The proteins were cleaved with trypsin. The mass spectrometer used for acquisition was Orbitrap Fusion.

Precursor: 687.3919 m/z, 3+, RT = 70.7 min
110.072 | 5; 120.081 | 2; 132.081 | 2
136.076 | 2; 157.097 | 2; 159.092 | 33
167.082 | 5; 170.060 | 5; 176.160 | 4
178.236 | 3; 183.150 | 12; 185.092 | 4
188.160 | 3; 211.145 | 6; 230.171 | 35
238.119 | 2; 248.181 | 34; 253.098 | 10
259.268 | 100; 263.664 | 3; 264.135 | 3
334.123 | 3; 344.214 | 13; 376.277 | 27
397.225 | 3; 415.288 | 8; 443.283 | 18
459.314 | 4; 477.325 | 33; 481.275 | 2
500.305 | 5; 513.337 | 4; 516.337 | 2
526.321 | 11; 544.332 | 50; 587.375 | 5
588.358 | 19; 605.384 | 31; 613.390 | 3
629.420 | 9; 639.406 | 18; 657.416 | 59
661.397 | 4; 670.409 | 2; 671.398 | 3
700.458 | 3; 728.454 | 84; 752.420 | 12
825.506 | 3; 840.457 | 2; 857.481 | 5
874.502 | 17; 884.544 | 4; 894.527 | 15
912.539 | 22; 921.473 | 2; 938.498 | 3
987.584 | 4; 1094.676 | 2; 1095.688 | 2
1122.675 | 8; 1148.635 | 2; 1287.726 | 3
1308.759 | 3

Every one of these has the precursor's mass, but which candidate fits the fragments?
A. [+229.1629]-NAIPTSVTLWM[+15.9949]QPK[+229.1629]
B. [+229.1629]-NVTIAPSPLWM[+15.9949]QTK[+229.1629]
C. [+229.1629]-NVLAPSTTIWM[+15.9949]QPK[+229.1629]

B, that is, [+229.1629]-NVTIAPSPLWM[+15.9949]QTK[+229.1629]. The number of matched b and y ions is 4 for A, 15 for B and 5 for C.

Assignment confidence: 0.99
Annotated peaks:
- 157.097: int PS-CO
- 159.092: Imm-W
- 167.082: int PS-H2O
- 183.150: int PL-CO
- 185.092: int PS
- 211.145: int PL
- 230.171: cleaved tag
- 334.123: int WM[+15.9949]
- 344.214: b1
- 376.277: y1
- 397.225: int PLW
- 415.288: a2
- 443.283: b2
- 459.314: y2-H2O
- 477.325: y2
- 516.337: a3
- 526.321: b3-H2O
- 544.332: b3
- 587.375: y3-H2O
- 588.358: y3-NH3
- 605.384: y3
- 629.420: a4
- 639.406: b4-H2O
- 657.416: b4
- 700.458: a5
- 728.454: b5
- 752.420: y4
- 825.506: b6
- 874.502: y5-CH4SO
- 884.544: a7
- 894.527: b7-H2O
- 912.539: b7
- 921.473: y5-NH3
- 938.498: y5
- 987.584: y6-CH4SO
- 1094.676: a9
- 1095.688: a9 iso1
- 1122.675: b9
- 1148.635: y7
- 1308.759: b10